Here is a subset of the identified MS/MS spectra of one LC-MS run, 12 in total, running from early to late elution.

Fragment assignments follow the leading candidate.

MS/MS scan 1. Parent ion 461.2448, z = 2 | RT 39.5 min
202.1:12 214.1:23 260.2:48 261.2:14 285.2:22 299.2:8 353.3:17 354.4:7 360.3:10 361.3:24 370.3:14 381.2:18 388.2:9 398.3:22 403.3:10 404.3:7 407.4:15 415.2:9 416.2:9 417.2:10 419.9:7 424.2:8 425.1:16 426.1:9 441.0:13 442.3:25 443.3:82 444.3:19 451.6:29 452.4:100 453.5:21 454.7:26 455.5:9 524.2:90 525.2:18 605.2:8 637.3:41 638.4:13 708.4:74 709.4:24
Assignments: 214.1 = b2, 285.2 = b3, 361.3 = y3, 381.2 = b4-NH3, 398.3 = b4, 452.4 = precursor-H2O^2, 524.2 = y4, 525.2 = y4 isotope, 637.3 = y5, 638.4 = y5 isotope, 708.4 = y6, 709.4 = y6 isotope
Peptide: VNALYEGR
Match probability: 95%
Precursor mass error: +3.8 ppm | Cleavages seen: 4 of 7 | From protein: MoxR protein (moxR, Q44925) | Protein's organism: Borreliella burgdorferi | Neutral mass: 920.475 Da | Order not fixed by the main ion series: V1-N2, E6-R8

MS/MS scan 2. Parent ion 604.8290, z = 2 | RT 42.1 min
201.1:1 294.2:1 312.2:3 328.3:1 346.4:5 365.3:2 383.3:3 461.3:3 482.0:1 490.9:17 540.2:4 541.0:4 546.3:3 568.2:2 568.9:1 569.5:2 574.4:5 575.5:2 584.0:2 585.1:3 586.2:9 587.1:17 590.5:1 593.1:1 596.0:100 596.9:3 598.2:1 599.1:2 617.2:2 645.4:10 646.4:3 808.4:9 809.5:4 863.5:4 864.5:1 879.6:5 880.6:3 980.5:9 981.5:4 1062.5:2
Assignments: 312.2 = b3-H2O, 328.3 = y3-H2O, 346.4 = y3, 383.3 = b4-H2O, 461.3 = y4, 490.9 = y9^2, 546.3 = b5-H2O, 574.4 = y5, 575.5 = y5 isotope, 596.0 = precursor-H2O^2, 617.2 = b6-H2O, 645.4 = y6, 646.4 = y6 isotope, 808.4 = y7, 809.5 = y7 isotope, 863.5 = b8, 864.5 = b8 isotope, 879.6 = y8, 880.6 = y8 isotope, 980.5 = y9, 981.5 = y9 isotope, 1062.5 = b10
Peptide: EVTAYALDKAK
Match probability: 99%
Precursor mass error: -1.2 ppm | Cleavages seen: 8 of 10 | From protein: Probable M18 family aminopeptidase 1 (apeA, P0C925) | Protein's organism: Borreliella burgdorferi | Neutral mass: 1207.643 Da | Order not fixed by the main ion series: E1-V2, K9-A10

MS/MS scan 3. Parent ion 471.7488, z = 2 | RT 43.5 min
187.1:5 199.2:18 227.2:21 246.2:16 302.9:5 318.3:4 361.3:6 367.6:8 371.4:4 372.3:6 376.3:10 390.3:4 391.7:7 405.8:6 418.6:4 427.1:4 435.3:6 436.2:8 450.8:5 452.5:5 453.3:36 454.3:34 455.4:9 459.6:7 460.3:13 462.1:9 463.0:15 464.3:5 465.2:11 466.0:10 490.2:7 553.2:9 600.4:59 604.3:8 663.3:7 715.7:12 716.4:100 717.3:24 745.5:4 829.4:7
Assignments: 199.2 = a2, 227.2 = b2, 463.0 = precursor-H2O^2, 553.2 = y4 or b4, 663.3 = b5-H2O, 716.4 = y5, 717.3 = y5 isotope, 829.4 = y6
Peptide: ILYYQDK
Match probability: 95%
Precursor mass error: -3.0 ppm | Cleavages seen: 2 of 6 | From protein: C4-type zinc ribbon domain-containing protein (BB_0713, O51655) | Protein's organism: Borreliella burgdorferi | Neutral mass: 941.483 Da | Order not fixed by the main ion series: Y3-K7

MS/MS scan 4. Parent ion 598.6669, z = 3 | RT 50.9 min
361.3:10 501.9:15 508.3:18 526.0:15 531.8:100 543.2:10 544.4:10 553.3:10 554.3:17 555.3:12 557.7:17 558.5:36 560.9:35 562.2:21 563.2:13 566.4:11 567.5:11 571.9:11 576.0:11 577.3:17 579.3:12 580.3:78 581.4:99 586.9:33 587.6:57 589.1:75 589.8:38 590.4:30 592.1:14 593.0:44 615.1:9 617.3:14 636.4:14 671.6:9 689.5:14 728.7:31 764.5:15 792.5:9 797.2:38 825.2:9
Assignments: 501.9 = y9^2, 531.8 = y14^3, 553.3 = b10^2, 558.5 = y10^2, 560.9 = y15^3, 566.4 = b5, 593.0 = precursor-H2O^3, 615.1 = y11^2, 671.6 = y12^2, 689.5 = y6, 728.7 = y13^2, 792.5 = b7, 797.2 = y14^2
Peptide: NSHNIIIGQQTAEKLK
Match probability: 90%
Precursor mass error: -0.4 ppm | Cleavages seen: 8 of 15 | From protein: Cell shape-determining protein MreB (mreB, O51657) | Protein's organism: Borreliella burgdorferi | Neutral mass: 1792.979 Da | Order not fixed by the main ion series: G8-Q10, T11-K16

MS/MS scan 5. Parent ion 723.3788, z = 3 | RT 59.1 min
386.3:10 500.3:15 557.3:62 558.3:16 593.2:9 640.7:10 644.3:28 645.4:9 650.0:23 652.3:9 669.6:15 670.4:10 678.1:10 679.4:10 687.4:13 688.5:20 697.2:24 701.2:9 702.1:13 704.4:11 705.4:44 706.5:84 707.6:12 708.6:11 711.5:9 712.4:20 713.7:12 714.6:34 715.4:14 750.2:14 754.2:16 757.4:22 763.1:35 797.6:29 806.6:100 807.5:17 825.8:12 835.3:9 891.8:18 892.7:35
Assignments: 386.3 = y3, 500.3 = y4, 557.3 = y5, 558.3 = y5 isotope, 593.2 = b11^2, 644.3 = y6, 645.4 = y6 isotope, 650.0 = y12^2 or b12^2, 706.5 = b13^2, 757.4 = y7, 763.1 = b14^2, 797.6 = b15-H2O^2, 806.6 = b15^2, 835.3 = b16^2
Peptide: EQGVVNDKDTVIIISGNPNR
Match probability: 90%
Precursor mass error: -4.0 ppm | Cleavages seen: 6 of 19 | From protein: Pyruvate kinase (pyk, O51323) | Protein's organism: Borreliella burgdorferi | Neutral mass: 2167.115 Da | Order not fixed by the main ion series: E1-V11, P18-R20

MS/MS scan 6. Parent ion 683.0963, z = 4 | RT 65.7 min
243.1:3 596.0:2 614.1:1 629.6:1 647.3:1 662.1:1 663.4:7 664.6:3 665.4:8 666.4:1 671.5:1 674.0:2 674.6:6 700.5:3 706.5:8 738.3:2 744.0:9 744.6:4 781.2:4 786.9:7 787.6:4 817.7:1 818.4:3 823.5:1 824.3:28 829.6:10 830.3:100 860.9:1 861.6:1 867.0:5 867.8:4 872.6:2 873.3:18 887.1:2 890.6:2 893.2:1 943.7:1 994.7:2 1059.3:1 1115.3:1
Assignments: 243.1 = b2, 706.5 = y18^3, 744.0 = y19^3, 786.9 = y20^3
Peptide: IEEELETTAEYHGKSVFYSIKQK
Match probability: 90%
Precursor mass error: -1.3 ppm | Cleavages seen: 4 of 22 | From protein: Enolase (eno, O51312) | Protein's organism: Borreliella burgdorferi | Neutral mass: 2728.356 Da | Order not fixed by the main ion series: I1-E2, E6-K23

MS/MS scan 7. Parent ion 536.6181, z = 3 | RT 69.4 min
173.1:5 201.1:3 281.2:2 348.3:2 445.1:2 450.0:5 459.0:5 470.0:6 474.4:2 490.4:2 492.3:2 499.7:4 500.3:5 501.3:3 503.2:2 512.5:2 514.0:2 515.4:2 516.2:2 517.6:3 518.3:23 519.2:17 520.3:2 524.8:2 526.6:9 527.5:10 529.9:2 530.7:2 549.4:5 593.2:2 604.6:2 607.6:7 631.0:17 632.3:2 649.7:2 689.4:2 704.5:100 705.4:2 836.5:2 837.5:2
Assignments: 173.1 = a2, 201.1 = b2, 499.7 = y9^2, 549.4 = y10^2, 631.0 = y11^2, 704.5 = y12^2
Peptide: SLFYVVTNSHVVDK
Match probability: 90%
Precursor mass error: -1.9 ppm | Cleavages seen: 4 of 13 | From protein: Periplasmic serine protease DO (BB_0104, O51131) | Protein's organism: Borreliella burgdorferi | Neutral mass: 1606.832 Da | Order not fixed by the main ion series: S1-L2, V6-K14

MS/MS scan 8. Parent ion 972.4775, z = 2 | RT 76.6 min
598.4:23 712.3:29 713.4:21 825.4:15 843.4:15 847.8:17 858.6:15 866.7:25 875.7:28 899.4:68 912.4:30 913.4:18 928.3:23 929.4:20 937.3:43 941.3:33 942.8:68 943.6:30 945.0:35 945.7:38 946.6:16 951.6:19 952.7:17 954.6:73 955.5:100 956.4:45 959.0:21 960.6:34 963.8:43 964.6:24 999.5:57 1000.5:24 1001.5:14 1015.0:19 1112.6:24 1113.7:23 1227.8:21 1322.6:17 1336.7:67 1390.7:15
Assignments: 598.4 = y4, 712.3 = y5, 825.4 = y6, 866.7 = y14^2, 912.4 = y7, 913.4 = y7 isotope, 945.7 = b8, 946.6 = b8 isotope, 963.8 = precursor-H2O^2, 999.5 = y8, 1000.5 = y8 isotope, 1112.6 = y9
Peptide: VLINDYNISSLNMYER
Match probability: 90%
Precursor mass error: -2.8 ppm | Cleavages seen: 7 of 15 | From protein: ABC transporter, ATP-binding protein (BB_0466, O51422) | Protein's organism: Borreliella burgdorferi | Neutral mass: 1942.940 Da | Order not fixed by the main ion series: V1-L2, I3-N7, M13-R16

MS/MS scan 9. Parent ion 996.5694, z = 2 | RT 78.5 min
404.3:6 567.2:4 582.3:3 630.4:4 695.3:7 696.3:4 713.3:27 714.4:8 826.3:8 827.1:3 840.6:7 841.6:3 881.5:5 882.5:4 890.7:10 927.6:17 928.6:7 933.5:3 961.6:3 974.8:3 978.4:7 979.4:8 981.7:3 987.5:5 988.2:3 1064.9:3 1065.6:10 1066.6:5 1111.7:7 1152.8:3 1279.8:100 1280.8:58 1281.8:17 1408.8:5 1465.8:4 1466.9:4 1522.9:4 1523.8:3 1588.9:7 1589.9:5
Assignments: 404.3 = y4, 567.2 = b6-NH3, 630.4 = y6, 695.3 = b7-H2O, 713.3 = b7, 714.4 = b7 isotope, 840.6 = y8, 841.6 = y8 isotope, 881.5 = b9, 882.5 = b9 isotope, 890.7 = y18^2, 927.6 = y9, 928.6 = y9 isotope, 981.7 = y10-NH3, 987.5 = precursor-H2O^2, 1065.6 = b11, 1066.6 = b11 isotope, 1111.7 = y11, 1279.8 = y13, 1280.8 = y13 isotope, 1408.8 = y14, 1465.8 = y15, 1466.9 = y15 isotope, 1522.9 = y16, 1523.8 = y16 isotope, 1588.9 = b16, 1589.9 = b16 isotope
Peptide: VIEQGGEPAIASPILIGVTK
Match probability: 99%
Precursor mass error: -3.0 ppm | Cleavages seen: 10 of 19 | From protein: DNA-directed RNA polymerase subunit beta' (rpoC, O51349) | Protein's organism: Borreliella burgdorferi | Neutral mass: 1991.124 Da | Order not fixed by the main ion series: V1-I2, E3-Q4, P8-A9, I10-A11, P13-I14, G17-K20

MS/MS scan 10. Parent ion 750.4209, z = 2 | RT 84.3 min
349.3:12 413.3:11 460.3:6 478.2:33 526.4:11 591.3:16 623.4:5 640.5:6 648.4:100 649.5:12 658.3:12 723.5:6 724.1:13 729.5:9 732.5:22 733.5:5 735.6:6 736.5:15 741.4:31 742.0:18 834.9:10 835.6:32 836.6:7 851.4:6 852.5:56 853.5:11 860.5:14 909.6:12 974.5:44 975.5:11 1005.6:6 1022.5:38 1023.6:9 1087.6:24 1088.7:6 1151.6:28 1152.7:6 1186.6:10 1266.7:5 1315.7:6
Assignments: 349.3 = y3, 413.3 = b4, 460.3 = y4-H2O, 478.2 = y4, 526.4 = b5, 591.3 = y5, 623.4 = b6-NH3, 640.5 = b6, 648.4 = y6, 649.5 = y6 isotope, 658.3 = y12^2, 729.5 = y7-H2O, 735.6 = b7-H2O, 736.5 = b7-NH3, 741.4 = precursor-H2O^2, 835.6 = b8-NH3, 836.6 = b8-NH3 isotope, 852.5 = b8, 853.5 = b8 isotope, 860.5 = y8, 909.6 = b9, 974.5 = y9, 975.5 = y9 isotope, 1005.6 = b10-NH3, 1022.5 = b10, 1023.6 = b10 isotope, 1087.6 = y10, 1088.7 = y10 isotope, 1151.6 = b11, 1152.7 = b11 isotope, 1186.6 = y11, 1266.7 = b12, 1315.7 = y12
Peptide: AIEVLNLVGLEDSK
Match probability: 99%
Precursor mass error: +2.0 ppm | Cleavages seen: 10 of 13 | From protein: Glycine betaine, L-proline ABC transporter, ATP-binding protein (BB_0146, O51171) | Protein's organism: Borreliella burgdorferi | Neutral mass: 1498.827 Da | Order not fixed by the main ion series: A1-I2, L7-V8, S13-K14

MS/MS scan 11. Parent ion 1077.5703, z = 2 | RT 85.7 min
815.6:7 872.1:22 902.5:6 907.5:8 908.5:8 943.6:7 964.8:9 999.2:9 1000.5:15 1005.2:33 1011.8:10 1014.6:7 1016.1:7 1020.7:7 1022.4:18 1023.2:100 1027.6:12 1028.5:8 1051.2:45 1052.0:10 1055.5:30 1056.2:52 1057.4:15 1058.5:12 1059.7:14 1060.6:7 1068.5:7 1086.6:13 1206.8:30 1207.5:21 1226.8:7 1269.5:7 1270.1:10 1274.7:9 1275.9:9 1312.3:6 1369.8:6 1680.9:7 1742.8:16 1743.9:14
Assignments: 815.6 = y7, 872.1 = y16^2, 907.5 = y17^2, 999.2 = y9, 1011.8 = y19-H2O^2, 1020.7 = y19^2, 1086.6 = y10, 1274.7 = y12, 1275.9 = y12 isotope, 1680.9 = b16, 1742.8 = y16, 1743.9 = y16 isotope
Peptide: NIIAPELEGMSALNQVAIDR
Match probability: 90%
Precursor mass error: +5.1 ppm | Cleavages seen: 8 of 19 | From protein: Enolase (eno, O51312) | Protein's organism: Borreliella burgdorferi | Neutral mass: 2153.126 Da | Order not fixed by the main ion series: P5-E8, G9-M10, A12-L13, N14-V16, A17-R20

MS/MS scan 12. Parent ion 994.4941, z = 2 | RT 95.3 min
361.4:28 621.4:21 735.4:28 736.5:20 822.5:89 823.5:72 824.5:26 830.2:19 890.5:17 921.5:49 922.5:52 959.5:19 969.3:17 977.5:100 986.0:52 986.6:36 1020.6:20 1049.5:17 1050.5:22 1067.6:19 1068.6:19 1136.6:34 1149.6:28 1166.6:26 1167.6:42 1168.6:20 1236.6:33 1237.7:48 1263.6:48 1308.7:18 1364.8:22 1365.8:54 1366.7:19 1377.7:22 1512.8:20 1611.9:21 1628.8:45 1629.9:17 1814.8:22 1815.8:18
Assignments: 361.4 = y3, 621.4 = y5, 735.4 = y6, 822.5 = y7, 830.2 = y15^2, 921.5 = y8, 986.0 = precursor-H2O^2, 1020.6 = y9, 1049.5 = b10-H2O, 1050.5 = b10-NH3, 1067.6 = b10, 1149.6 = b11-NH3, 1166.6 = b11, 1236.6 = y11, 1364.8 = y13
Peptide: SLEFFGATDVVSNFIGER
Match probability: 99%
Precursor mass error: +2.5 ppm | Cleavages seen: 9 of 17 | From protein: Small ribosomal subunit protein bS6 (rpsF, O51142) | Protein's organism: Borreliella burgdorferi | Neutral mass: 1986.974 Da | Order not fixed by the main ion series: S1-E3, G6-A7, T8-D9, F14-I15, G16-R18

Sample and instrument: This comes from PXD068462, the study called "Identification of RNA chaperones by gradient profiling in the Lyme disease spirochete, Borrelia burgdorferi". The sample comes from Borreliella burgdorferi. The protease here was trypsin. Acquisition: CID on LTQ Orbitrap Velos. Fragment masses are of low resolution, good to about 0.5 m/z.